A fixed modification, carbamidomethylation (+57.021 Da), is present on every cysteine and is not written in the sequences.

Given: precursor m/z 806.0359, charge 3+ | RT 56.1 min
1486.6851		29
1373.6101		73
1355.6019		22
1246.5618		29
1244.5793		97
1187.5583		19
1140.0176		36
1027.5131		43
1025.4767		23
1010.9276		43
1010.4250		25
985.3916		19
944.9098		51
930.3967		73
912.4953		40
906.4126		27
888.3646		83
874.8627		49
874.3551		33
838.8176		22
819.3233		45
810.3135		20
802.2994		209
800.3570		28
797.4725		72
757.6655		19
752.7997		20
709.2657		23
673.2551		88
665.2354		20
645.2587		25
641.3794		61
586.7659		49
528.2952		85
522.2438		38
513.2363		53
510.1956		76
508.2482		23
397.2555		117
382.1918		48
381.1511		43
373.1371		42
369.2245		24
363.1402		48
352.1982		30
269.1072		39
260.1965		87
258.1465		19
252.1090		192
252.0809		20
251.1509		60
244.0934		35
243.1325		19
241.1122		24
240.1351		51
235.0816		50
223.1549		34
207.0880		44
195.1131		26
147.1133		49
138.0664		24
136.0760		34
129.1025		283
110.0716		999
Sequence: HNEEYEKIEGCDDGVIMHLK (confidence 99%)
Mods: only the fixed ones | Theoretical neutral mass: 2415.0835 Da | Matched intensity: 89% | Cleavages seen: 19 of 19 | Neutral mass: 2415.086 Da | Residues the ladder does not order: none
Assigned peaks:
1486.6851		29 = y13
1373.6101		73 = y12
1355.6019		22 = y12-H2O
1246.5618		29 = unassigned
1244.5793		97 = y11
1187.5583		19 = y10
1140.0176		36 = y19++
1027.5131		43 = y9
1025.4767		23 = b8-H2O
1010.9276		43 = b17++ isotope
1010.4250		25 = b17++
985.3916		19 = unassigned
944.9098		51 = b16++
930.3967		73 = b7
912.4953		40 = y8
906.4126		27 = unassigned
888.3646		83 = b15++
874.8627		49 = unassigned
874.3551		33 = unassigned
838.8176		22 = b14++
819.3233		45 = unassigned
810.3135		20 = b13++
802.2994		209 = b6
800.3570		28 = parent-NH3+++
797.4725		72 = y7
757.6655		19 = unassigned
752.7997		20 = b12++
709.2657		23 = unassigned
673.2551		88 = b5
665.2354		20 = unassigned
645.2587		25 = a5
641.3794		61 = y5
586.7659		49 = b9++
528.2952		85 = y4
522.2438		38 = b8++
513.2363		53 = b8-H2O++
510.1956		76 = b4
508.2482		23 = unassigned
397.2555		117 = y3
382.1918		48 = internal IMH
381.1511		43 = b3
373.1371		42 = internal NEE
369.2245		24 = unassigned
363.1402		48 = b3-H2O
352.1982		30 = unassigned
269.1072		39 = internal MH
260.1965		87 = y2
258.1465		19 = internal EK
252.1090		192 = b2
252.0809		20 = unassigned
251.1509		60 = internal HL
244.0934		35 = internal NE
243.1325		19 = internal IE
241.1122		24 = internal MH-CO
240.1351		51 = internal EK-H2O
235.0816		50 = b2-NH3
223.1549		34 = internal HL-CO
207.0880		44 = unassigned
195.1131		26 = unassigned
147.1133		49 = y1
138.0664		24 = unassigned
136.0760		34 = immonium Y
129.1025		283 = y1-H2O
110.0716		999 = immonium H

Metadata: The protease here was trypsin. Mass spectrometer Q Exactive HF, fragmentation HCD.